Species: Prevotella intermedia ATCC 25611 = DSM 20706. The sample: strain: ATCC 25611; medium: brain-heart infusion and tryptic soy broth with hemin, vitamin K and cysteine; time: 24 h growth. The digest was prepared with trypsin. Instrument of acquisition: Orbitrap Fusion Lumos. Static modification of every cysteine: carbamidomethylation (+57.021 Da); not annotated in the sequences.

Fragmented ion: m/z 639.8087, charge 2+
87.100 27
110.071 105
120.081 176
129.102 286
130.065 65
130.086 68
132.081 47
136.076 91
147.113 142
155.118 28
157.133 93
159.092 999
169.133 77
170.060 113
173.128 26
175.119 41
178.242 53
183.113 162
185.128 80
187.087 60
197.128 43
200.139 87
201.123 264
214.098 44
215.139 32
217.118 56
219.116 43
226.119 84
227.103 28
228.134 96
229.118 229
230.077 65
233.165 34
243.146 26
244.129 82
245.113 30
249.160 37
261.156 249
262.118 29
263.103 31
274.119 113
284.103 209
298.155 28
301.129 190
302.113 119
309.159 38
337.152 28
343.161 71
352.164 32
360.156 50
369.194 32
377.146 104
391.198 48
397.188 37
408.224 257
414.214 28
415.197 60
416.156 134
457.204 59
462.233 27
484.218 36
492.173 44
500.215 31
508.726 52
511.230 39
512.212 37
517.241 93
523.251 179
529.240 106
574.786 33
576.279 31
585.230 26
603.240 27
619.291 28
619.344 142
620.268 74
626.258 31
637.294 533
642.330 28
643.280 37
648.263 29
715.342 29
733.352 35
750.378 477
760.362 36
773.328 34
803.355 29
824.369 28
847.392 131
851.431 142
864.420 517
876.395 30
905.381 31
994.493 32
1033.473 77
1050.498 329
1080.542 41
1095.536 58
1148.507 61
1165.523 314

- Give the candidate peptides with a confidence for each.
  IDWNINDFNK
Estimated confidence: high

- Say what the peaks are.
  120.081 (Imm-F); 129.102 (y1-H2O); 130.086 (y1-NH3); 147.113 (y1); 159.092 (Imm-W); 200.139 (internal-NI-CO); 201.123 (a2); 228.134 (internal-NI); 229.118 (b2); 230.077 (internal-ND); 243.146 (y2-H2O); 244.129 (y2-NH3); 261.156 (y2); 262.118 (internal-FN); 263.103 (internal-DF); 274.119 (internal-DW-CO); 301.129 (internal-WN); 302.113 (internal-DW); 343.161 (internal-IND); 377.146 (internal-NDF); 391.198 (y3-NH3); 397.188 (b3-H2O); 408.224 (y3); 414.214 (internal-WNI); 415.197 (b3); 416.156 (internal-DWN); 457.204 (internal-NIND); 511.230 (b4-H2O); 512.212 (b4-NH3); 517.241 (y8-NH3²⁺); 523.251 (y4); 529.240 (b4); 620.268 (y5-NH3); 637.294 (y5); 642.330 (b5); 733.352 (y6-NH3); 750.378 (y6); 847.392 (y7-NH3); 864.420 (y7); 1033.473 (y8-NH3); 1050.498 (y8); 1148.507 (y9-NH3); 1165.523 (y9)

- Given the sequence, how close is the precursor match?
  The m/z should be 639.8093 in theory, so the error is -0.9 ppm.

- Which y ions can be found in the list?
  y1, y2, y3, y4, y5, y6, y7, y8 and y9.

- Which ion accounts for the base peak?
  Peak at m/z 159.092, assigned Imm-W: the immonium ion of tryptophan.